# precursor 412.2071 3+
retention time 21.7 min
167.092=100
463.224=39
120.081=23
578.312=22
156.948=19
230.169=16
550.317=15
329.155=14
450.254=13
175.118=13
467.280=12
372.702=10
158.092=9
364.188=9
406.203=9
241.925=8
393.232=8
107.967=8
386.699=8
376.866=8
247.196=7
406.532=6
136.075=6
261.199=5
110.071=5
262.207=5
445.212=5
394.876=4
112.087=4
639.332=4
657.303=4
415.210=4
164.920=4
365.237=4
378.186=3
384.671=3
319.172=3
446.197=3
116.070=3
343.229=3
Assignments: 175.118 y1 +R, 319.172 y3 +GS, 406.203 y4 +S, 463.224 y5 +G, 657.303 y6 +H(+57.02), 329.155 y6(2+), 393.232 b1 +(+229.16)-Y, 450.254 b2 +G, 578.312 b3 +Q, 386.699 b4(2+) +H(+57.02), 415.210 b5(2+) +G, 158.092 y1-17, 445.212 y5-18, 446.197 y5-17, 384.671 y7-17(2+), 378.186 b4-17(2+), 365.237 a1, 550.317 a3, 406.532 precursor-17(3+), 110.071 imm H, 112.087 imm R-17, 136.075 imm Y, 230.169 tag ion
Putative IDs:
1. (+229.16)-YGQH(+57.02)GSGSR | 0.90
Modifications: a TMT 6/10/11-plex tag on the N-terminus and carbamidomethylation on H4
Precursor error: -4.7 ppm
Matched intensity: 48%
Bond coverage: 7 of 8
Protein: Hornerin (HRNR, Q86YZ3)
Protein's organism: Homo sapiens

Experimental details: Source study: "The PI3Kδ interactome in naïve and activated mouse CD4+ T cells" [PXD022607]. Origin (species): Mus musculus. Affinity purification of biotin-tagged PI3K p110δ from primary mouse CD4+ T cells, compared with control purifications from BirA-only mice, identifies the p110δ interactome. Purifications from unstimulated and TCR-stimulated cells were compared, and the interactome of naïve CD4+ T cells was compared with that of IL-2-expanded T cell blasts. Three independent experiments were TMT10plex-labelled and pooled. Experimental condition: material: CD4+ T cell blasts; extract: streptavidin affinity purification; mixed: p110δ-AviTag vs control pull-down, unstimulated vs TCR-stimulated. Proteolysis: trypsin. These are HCD spectra acquired on Q Exactive Plus.